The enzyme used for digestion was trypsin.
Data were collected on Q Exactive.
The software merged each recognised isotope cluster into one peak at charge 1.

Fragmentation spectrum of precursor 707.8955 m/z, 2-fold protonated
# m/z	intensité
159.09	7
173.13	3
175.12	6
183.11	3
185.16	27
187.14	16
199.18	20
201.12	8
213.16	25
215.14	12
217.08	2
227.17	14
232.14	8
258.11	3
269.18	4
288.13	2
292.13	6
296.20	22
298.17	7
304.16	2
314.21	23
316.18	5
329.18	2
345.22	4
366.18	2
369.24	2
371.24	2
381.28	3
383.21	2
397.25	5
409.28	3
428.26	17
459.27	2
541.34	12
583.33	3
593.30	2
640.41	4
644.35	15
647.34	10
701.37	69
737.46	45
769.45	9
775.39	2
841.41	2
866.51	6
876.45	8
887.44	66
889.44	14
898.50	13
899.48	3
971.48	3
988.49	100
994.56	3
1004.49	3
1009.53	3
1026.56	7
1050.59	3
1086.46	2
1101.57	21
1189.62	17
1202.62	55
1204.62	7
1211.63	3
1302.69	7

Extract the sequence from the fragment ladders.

For the precursor at m/z 707.8955 in charge state 2+, the neutral mass is 1413.776 Da.

We read the y series from the C-terminus, starting from water plus a proton (19.018):
y1 175.12: +156.10 = R
y2 232.14: +57.02 = G
y3 345.22: +113.08 = L/I
y4 459.27: +114.05 = N
y6 644.35: +185.08 = possibly A + N, or G + Q
y7 701.37: +57.02 = G
y8 887.44: +186.07 = W
y9 988.49: +101.05 = T
y10 1101.57: +113.08 = L/I
y11 1202.62: +101.05 = T
Spacing between the final y ion and MH+: 212.16 = possibly L/I + V

b ladder, read from the N-terminal end, beginning with a proton (1.007):
b2 213.16: +212.15 = possibly L/I + V
b3 314.21: +101.05 = T

Partial sequence: <gap 212.15>TLTWG<gap 185.08>NLGR. L is written for L/I.

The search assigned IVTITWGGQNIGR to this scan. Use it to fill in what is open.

IV weighs 212.152, for the gap of 212.15.
GQ weighs 185.080, for the gap of 185.08.
Calculated mass 1413.773 Da; observed 1413.776 Da.

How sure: 0.99
Annotation:
immonium W	159.09
internal VT-CO	173.13
y1+	175.12
internal VT-H2O	183.11
a2+	185.16
internal TI-CO	187.14
internal VT	201.12
b2+	213.16
internal TI	215.14
y2+	232.14
internal TW	288.13
b3-H2O+	296.20
internal TIT-H2O	298.17
b3+	314.21
internal TIT	316.18
y3+	345.22
b4-H2O+	409.28
y4+	459.27
y11-NH3++	593.30
y6+	644.35
y7+	701.37
y8+	887.44
y9+	988.49
y10+	1101.57
y11+	1202.62